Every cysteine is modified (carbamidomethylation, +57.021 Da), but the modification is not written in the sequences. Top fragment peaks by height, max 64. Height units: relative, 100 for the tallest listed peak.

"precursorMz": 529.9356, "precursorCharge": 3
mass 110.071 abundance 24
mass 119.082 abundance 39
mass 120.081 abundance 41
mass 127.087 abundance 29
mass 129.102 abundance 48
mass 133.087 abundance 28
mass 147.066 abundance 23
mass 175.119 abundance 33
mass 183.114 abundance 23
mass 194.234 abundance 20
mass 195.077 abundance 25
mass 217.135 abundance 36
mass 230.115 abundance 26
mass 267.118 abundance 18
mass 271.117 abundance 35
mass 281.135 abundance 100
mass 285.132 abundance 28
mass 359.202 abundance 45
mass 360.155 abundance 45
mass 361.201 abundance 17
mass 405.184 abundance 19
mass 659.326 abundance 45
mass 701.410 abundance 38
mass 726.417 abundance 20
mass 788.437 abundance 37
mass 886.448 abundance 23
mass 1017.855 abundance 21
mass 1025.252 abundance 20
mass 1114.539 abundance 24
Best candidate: TQPFDLQVYHPSR (confidence 85%) or none of these (confidence 15%)
Elemental formula: C72H106N20O21; Calculated mass: 1586.7841 Da; Bonds covered: 5 of 12; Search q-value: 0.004; Taxon: Homo sapiens; Observed mass: 1586.785 Da; Termini: one end was not made by the enzyme
Peak identities:
mass 110.071 abundance 24 assignment immonium H
mass 119.082 abundance 39 assignment none
mass 120.081 abundance 41 assignment immonium F
mass 127.087 abundance 29 assignment none
mass 129.102 abundance 48 assignment none
mass 133.087 abundance 28 assignment none
mass 147.066 abundance 23 assignment none
mass 175.119 abundance 33 assignment y1
mass 183.114 abundance 23 assignment none
mass 194.234 abundance 20 assignment none
mass 195.077 abundance 25 assignment none
mass 217.135 abundance 36 assignment none
mass 230.115 abundance 26 assignment b2
mass 267.118 abundance 18 assignment none
mass 271.117 abundance 35 assignment none
mass 281.135 abundance 100 assignment none
mass 285.132 abundance 28 assignment none
mass 359.202 abundance 45 assignment y3
mass 360.155 abundance 45 assignment int PFD
mass 361.201 abundance 17 assignment none
mass 405.184 abundance 19 assignment none
mass 659.326 abundance 45 assignment y5
mass 701.410 abundance 38 assignment none
mass 726.417 abundance 20 assignment none
mass 788.437 abundance 37 assignment none
mass 886.448 abundance 23 assignment y7
mass 1017.855 abundance 21 assignment none
mass 1025.252 abundance 20 assignment none
mass 1114.539 abundance 24 assignment none

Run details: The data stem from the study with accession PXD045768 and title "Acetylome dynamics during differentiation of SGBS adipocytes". This one is from Homo sapiens. Recorded for this sample: strain: SGBS; material: differentiating adipocytes (cells); treatment: adipogenic differentiation; extract: acetyl-lysine immunoaffinity enriched peptides. Proteolytic enzyme: trypsin. The instrument in this experiment was Q Exactive HF.